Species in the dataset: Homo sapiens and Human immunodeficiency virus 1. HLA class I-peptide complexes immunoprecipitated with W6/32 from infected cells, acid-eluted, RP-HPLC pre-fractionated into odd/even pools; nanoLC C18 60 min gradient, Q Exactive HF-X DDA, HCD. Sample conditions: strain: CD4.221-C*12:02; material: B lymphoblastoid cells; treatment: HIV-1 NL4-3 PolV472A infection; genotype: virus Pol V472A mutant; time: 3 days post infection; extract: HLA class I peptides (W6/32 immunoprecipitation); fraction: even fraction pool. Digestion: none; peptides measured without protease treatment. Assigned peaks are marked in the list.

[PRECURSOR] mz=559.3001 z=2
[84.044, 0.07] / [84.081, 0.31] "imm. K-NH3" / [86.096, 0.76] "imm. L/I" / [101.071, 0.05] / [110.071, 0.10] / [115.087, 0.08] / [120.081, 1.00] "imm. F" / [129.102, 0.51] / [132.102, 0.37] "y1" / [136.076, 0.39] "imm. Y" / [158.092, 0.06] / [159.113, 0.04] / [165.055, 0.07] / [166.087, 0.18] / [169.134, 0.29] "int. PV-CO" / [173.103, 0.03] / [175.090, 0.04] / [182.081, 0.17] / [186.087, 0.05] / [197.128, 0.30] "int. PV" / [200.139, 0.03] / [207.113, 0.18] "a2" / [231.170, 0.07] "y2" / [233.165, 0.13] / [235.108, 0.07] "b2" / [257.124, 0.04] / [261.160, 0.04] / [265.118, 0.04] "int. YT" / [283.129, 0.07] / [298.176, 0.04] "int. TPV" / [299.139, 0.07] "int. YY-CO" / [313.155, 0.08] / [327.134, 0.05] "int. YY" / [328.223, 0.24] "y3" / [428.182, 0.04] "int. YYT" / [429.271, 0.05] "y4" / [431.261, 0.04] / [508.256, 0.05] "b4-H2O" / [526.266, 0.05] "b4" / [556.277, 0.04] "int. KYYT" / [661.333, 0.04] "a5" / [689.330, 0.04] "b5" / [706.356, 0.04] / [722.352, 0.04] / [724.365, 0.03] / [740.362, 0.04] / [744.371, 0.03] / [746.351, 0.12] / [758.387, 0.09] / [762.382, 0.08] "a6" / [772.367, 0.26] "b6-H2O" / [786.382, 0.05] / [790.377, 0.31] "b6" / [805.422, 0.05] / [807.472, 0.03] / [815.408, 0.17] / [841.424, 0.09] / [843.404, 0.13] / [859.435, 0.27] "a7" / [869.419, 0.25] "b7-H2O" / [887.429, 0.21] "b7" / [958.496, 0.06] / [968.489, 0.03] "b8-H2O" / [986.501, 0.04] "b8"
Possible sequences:
1) FSKYYTPVL [high]
PTMs: none; Elemental formula: C56H80N10O14; Precursor error: +0.1 ppm; Matched intensity: 67%; Bonds covered: 6 of 8; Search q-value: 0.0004; Protein: Signal transducer and activator of transcription 5A (STAT5A, P42229); Species: Homo sapiens; Observed mass: 1116.586 Da; Order not shown by the fragments: F1-S2, K3-Y4